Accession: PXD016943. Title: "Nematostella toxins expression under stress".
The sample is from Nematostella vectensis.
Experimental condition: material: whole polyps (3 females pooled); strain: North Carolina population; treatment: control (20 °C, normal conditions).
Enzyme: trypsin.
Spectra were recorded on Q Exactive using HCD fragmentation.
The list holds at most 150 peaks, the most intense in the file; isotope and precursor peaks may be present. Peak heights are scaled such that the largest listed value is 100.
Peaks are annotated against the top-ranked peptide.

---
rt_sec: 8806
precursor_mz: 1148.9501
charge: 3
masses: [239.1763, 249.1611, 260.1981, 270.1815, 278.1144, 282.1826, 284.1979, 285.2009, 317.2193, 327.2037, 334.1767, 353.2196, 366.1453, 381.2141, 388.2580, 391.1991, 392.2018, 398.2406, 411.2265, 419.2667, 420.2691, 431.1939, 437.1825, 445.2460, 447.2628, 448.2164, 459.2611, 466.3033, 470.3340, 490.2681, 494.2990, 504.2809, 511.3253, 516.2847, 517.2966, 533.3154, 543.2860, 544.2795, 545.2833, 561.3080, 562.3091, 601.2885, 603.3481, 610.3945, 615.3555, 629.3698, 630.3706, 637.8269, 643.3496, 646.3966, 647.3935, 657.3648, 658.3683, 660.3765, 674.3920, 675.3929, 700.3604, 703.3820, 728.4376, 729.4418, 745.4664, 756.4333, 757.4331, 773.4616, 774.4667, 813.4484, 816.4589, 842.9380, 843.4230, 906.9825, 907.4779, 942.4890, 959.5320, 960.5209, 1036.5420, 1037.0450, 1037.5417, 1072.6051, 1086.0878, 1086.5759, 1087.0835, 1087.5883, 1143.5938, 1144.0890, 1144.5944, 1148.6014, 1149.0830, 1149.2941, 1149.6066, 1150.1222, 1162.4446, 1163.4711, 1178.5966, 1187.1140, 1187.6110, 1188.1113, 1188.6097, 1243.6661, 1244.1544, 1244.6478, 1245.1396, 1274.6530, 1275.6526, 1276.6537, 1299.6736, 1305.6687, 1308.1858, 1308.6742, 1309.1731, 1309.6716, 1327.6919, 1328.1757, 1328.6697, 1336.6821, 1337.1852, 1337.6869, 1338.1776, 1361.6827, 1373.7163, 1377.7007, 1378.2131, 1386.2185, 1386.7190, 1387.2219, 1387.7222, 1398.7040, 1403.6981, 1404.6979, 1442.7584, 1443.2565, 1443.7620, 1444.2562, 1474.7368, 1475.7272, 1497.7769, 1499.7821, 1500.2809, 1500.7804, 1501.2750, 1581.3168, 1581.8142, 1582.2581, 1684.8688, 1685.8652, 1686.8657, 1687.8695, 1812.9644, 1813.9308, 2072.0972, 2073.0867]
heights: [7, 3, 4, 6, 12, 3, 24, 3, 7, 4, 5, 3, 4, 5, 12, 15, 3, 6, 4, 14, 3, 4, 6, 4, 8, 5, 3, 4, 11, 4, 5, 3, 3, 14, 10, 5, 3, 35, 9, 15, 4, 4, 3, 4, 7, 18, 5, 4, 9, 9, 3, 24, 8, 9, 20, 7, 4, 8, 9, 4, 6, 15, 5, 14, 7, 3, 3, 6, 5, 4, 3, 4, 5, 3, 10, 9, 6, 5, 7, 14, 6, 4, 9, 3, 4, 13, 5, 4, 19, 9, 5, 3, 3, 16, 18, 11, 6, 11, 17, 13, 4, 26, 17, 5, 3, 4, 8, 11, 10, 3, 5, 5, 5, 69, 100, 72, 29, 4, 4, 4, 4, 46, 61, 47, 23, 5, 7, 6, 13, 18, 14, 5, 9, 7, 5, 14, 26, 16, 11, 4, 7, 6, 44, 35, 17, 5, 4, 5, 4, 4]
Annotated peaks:
y2 260.1981
int LVG 270.1815
int YN 278.1144
int PIA 282.1826
b3 284.1979
b3 isotope 285.2009
y3 317.2193
int NLV 327.2037
int GLY 334.1767
y4 388.2580
int LYN 391.1991
int LYN isotope 392.2018
int PIAE 411.2265
a4 419.2667
a4 isotope 420.2691
b4 447.2628
int YNLV 490.2681
int LYNL 504.2809
y5 517.2966
b5-H2O 543.2860
b5-NH3 544.2795
b5-NH3 isotope 545.2833
b5 561.3080
b5 isotope 562.3091
y11++ 637.8269
a6 646.3966
b6-NH3 657.3648
b6-NH3 isotope 658.3683
b6 674.3920
b6 isotope 675.3929
y6 703.3820
a7 745.4664
b7-NH3 756.4333
b7-NH3 isotope 757.4331
b7 773.4616
b7 isotope 774.4667
b8-NH3 813.4484
y7 816.4589
y15++ 842.9380
y16++ 906.9825
y16++ isotope 907.4779
b9-NH3 942.4890
b9 959.5320
y19++ 1036.5420
y19++ isotope 1037.0450
y19++ 2nd isotope 1037.5417
b10 1072.6051
b21++ 1086.0878
y21++ 1143.5938
y21++ isotope 1144.0890
y21++ 2nd isotope 1144.5944
y22-NH3++ 1178.5966
y22++ 1187.1140
y22++ isotope 1187.6110
y22++ 2nd isotope 1188.1113
y22++ 3rd isotope 1188.6097
y23++ 1243.6661
b12 1274.6530
b12 isotope 1275.6526
b12 2nd isotope 1276.6537
y24-NH3++ 1299.6736
y24++ 1308.1858
y25-H2O++ 1327.6919
y25-NH3++ 1328.1757
y25-NH3++ isotope 1328.6697
y25++ 1336.6821
y25++ isotope 1337.1852
y25++ 2nd isotope 1337.6869
y25++ 3rd isotope 1338.1776
b13 1373.7163
y26-NH3++ 1377.7007
y26-NH3++ isotope 1378.2131
y26++ 1386.2185
y26++ isotope 1386.7190
y26++ 2nd isotope 1387.2219
y26++ 3rd isotope 1387.7222
y12 1403.6981
y12 isotope 1404.6979
y27++ 1442.7584
y27++ isotope 1443.2565
y27++ 2nd isotope 1443.7620
y27++ 3rd isotope 1444.2562
y13 1474.7368
y28++ 1499.7821
y28++ isotope 1500.2809
y28++ 2nd isotope 1500.7804
y28++ 3rd isotope 1501.2750
y29++ 1581.3168
y29++ isotope 1581.8142
y15 1684.8688
y15 isotope 1685.8652
y15 2nd isotope 1686.8657
y15 3rd isotope 1687.8695
y16 1812.9644
y19 2072.0972
y19 isotope 2073.0867
Proposed peptide: LGLYNLVGEISDVGTTKPIAEPTEMLWEAGIK (99%)
Molecular formula: C156H250N36O49S
Calculated mass: 3443.7898 Da
Mass error: +11.2 ppm
Intensity explained: 78%
Neutral mass: 3443.828 Da
Order taken from the database: L1-L3, G14-T16, P18-I19, P22-M25, I31-K32